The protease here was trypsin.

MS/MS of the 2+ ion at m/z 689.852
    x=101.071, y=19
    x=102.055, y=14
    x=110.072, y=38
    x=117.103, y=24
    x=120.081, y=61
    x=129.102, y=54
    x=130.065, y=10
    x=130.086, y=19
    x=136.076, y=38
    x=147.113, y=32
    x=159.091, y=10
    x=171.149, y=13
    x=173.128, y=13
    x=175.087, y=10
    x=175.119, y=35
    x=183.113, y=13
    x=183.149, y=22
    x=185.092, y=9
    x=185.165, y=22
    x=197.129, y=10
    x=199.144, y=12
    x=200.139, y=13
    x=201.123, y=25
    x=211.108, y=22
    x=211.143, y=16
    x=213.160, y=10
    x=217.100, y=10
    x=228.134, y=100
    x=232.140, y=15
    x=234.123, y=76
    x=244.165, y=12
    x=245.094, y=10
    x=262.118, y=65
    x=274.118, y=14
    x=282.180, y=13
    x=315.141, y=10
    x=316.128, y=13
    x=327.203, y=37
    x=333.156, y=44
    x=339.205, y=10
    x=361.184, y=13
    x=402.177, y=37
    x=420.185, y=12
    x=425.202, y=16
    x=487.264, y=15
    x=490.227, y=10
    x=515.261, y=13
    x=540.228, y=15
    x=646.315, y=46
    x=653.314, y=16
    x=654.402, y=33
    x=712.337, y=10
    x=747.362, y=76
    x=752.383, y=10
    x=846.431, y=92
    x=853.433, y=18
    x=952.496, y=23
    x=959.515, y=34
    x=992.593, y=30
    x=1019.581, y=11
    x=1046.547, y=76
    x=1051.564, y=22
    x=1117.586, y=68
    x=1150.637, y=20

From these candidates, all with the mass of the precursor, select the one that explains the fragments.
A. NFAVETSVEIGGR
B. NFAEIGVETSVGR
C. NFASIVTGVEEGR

Final answer: C, NFASIVTGVEEGR. Matched b and y ion counts: 6 for A, 6 for B and 13 for C.

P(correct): 0.99
Interpreted peaks:
102.055 → Imm-E
120.081 → Imm-F
173.128 → internal-SI-CO
175.119 → y1
183.113 → internal-SI-H2O
185.165 → internal-IV-CO
201.123 → internal-SI
213.160 → internal-IV
232.140 → y2
234.123 → a2
245.094 → b2-NH3
262.118 → b2
316.128 → b3-NH3
333.156 → b3
361.184 → y3
402.177 → b4-H2O
420.185 → b4
490.227 → y4
515.261 → b5-H2O
646.315 → y6
747.362 → y7
846.431 → y8
959.515 → y9
1046.547 → y10
1117.586 → y11